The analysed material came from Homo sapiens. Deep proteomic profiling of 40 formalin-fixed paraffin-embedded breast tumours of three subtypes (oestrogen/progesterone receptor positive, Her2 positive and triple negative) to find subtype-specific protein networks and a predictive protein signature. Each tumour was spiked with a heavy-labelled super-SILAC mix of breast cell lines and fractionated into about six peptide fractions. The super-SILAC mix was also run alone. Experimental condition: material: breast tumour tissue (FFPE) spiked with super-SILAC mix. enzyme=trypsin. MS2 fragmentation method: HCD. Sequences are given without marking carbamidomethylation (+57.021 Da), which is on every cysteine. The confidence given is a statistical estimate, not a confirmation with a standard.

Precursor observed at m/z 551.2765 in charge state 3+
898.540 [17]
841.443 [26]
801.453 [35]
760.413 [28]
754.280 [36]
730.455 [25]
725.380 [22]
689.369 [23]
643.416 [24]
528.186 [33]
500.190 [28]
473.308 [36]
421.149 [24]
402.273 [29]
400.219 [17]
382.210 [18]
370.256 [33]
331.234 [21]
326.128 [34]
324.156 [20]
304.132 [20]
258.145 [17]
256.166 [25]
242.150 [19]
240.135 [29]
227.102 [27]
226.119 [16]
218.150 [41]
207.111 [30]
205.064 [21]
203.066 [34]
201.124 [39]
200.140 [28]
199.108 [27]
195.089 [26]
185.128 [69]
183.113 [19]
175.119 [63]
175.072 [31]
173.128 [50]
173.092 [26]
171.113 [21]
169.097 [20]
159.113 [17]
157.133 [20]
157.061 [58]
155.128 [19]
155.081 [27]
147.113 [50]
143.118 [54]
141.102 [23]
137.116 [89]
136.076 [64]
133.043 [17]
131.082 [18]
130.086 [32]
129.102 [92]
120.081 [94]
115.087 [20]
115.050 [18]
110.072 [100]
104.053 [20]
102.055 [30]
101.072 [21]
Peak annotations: y1 +K (147.113); y2 +A (218.150); y3 +L (331.234); y4 +A (402.273); y5 +A (473.308); y7 +GL (643.416); y8 +S (730.455); y10 +PA (898.540); y15 2+ (725.380); b2 +SN[Deamidated] (203.066); b5 +MGH (528.186); b7 +PE (754.280); y1-H2O (129.102); y1-NH3 (130.086); y2-H2O (200.140); y2-NH3 (201.124); a2 (175.072); a5 (500.190); internal SGL-H2O (240.135); internal GLA (242.150); internal LAA (256.166); internal SGL (258.145); internal PEP (324.156); internal MGH (326.128); imm(E) (102.055); imm(M) (104.053); imm(H) (110.072)
Interpretation: SN[Deamidated]MGHPEPASGLAALAK (confidence 0.99)
PTMs: deamidation on N2; Formula: C70H114N20O24S; Precursor mass error: +2.5 ppm; Explained intensity: 43%; Bond coverage: 10 of 16; Source protein: Fatty acid synthase (FASN, P49327); Observed mass: 1650.808 Da; Stretches of unproven order: S1-N2, M3-H5, P6-E7, P8-A9, G11-L12